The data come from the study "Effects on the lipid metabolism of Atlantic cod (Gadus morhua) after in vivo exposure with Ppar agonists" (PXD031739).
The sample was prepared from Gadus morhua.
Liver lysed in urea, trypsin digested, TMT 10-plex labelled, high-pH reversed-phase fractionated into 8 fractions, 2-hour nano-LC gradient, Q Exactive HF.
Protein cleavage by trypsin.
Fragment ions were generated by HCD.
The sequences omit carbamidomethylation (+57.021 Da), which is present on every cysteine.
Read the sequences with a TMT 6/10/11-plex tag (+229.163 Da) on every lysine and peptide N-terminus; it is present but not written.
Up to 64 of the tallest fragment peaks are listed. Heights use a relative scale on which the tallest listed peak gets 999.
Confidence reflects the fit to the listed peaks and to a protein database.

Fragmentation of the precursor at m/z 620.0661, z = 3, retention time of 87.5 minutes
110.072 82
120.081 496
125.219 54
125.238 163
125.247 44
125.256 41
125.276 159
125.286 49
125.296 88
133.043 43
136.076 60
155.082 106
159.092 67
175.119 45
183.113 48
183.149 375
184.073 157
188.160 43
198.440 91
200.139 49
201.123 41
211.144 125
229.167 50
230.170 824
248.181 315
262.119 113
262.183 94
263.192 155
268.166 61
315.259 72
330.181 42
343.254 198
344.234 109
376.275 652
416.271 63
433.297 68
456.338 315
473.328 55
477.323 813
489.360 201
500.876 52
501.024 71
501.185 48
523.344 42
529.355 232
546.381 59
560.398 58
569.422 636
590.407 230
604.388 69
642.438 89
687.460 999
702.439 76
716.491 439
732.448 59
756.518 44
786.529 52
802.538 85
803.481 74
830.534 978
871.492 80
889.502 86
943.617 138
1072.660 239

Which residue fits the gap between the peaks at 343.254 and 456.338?
The peaks are 113.084 apart, matching leucine or isoleucine (L/I) with residue mass 113.084.

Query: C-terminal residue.
That is lysine (K).

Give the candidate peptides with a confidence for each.
ILLFNIEVPITK, 99%

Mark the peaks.
120.081: F immonium | 183.149: int PI-CO | 211.144: int PI | 230.170: intact tag | 262.119: int FN | 315.259: a1 | 343.254: b1 | 344.234: y4++ | 376.275: y1 | 456.338: b2 | 477.323: y2 | 569.422: b3 | 590.407: y3 | 687.460: y4 | 716.491: b4 | 786.529: y5 | 802.538: a5 | 830.534: b5 | 943.617: b6 | 1072.660: b7

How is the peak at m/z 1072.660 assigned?
The ion b7 gives the peak at m/z 1072.660; it corresponds to the first 7 residues (ILLFNIE), charge 1+.

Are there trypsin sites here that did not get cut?
Count: 0.

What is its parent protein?
HBS1-like protein (hbs1l, A0A8C5C2Z5), residues 604 to 615.

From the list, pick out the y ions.
y1, y2, y3, y4 and y5.